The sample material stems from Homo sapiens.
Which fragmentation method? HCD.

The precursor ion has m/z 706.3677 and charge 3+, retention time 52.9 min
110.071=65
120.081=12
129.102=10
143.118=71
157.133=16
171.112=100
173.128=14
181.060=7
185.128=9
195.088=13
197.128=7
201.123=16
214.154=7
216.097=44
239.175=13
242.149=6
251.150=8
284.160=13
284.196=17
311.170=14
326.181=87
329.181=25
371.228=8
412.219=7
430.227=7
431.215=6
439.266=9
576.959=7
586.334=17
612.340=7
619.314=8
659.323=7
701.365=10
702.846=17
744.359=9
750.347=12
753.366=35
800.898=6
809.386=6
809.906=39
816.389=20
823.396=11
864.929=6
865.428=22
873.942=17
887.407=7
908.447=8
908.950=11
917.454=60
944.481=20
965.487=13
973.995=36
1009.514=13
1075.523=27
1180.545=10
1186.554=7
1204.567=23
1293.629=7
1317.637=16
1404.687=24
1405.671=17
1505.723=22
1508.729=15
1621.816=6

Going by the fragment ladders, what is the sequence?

Precursor at m/z 706.3677 and 3+, hence neutral mass 2116.081 Da.

The y ladder begins at 19.018 (water plus a proton) and is read from the C-terminus:
y? 326.181: +307.163 = a gap of unknown composition
y? 439.266: +113.085 = L/I
y? 586.334: +147.068 = F
y? 701.365: +115.031 = D
y? 816.389: +115.024 = D
y? 944.481: +128.092 = K
y? 1075.523: +131.042 = M
y? 1204.567: +129.044 = E
y? 1317.637: +113.070 = L/I
y? 1404.687: +87.050 = S
y? 1505.723: +101.036 = T
Beyond the last y ion, up to the whole peptide (MH+): 611.37 = a gap of unknown composition

b series, read from the N-terminus, starting from a proton (1.007):
b2 171.112: +170.105 = a gap that fits A + V, or G + L/I (order open)
b3 284.196: +113.084 = L/I
b4 371.228: +87.032 = S

From b 371.228, y 1505.723 and the neutral mass: 241.14 = a gap that fits L/I + Q (order open)

Together the steps give [gap 170.105]LS[gap 241.14]TSLEMKDDFL[gap 307.163], with each open stretch written as its mass. Each L may be isoleucine.

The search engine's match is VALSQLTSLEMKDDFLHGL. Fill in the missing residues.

VA accounts for the 170.105 gap (calc. 170.106).
QL accounts for the 241.14 gap (calc. 241.143).
HGL accounts for the 307.163 gap (calc. 307.164).
Total: 2116.087 Da calculated, 2116.081 Da from the precursor.

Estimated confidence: firm
What each peak is: Imm-H 110.071 | Imm-F 120.081 | a2 143.118 | internal AL-28 157.133 | b2 171.112 | internal LS-28 173.128 | internal AL 185.128 | internal HG 195.088 | internal LS 201.123 | internal QL-28 214.154 | internal SQ 216.097 | internal QL 242.149 | internal LH 251.150 | b3 284.196 | internal LSQ-18 311.170 | y3 326.181 | internal LSQ 329.181 | b4 371.228 | internal SQLT 430.227 | internal TSLE 431.215 | y4 439.266 | y5 586.334 | y11^2 659.323 | y6 701.365 | y12^2 702.846 | y13-18^2 744.359 | y13^2 753.366 | y14-18^2 800.898 | y14^2 809.906 | y7 816.389 | y15-18^2 864.929 | y15-17^2 865.428 | y15^2 873.942 | y16-18^2 908.447 | y16-17^2 908.950 | y16^2 917.454 | y8 944.481 | y17-17^2 965.487 | y17^2 973.995 | y18^2 1009.514 | y9 1075.523 | y10-18 1186.554 | y10 1204.567 | y11 1317.637 | y12 1404.687 | y13 1505.723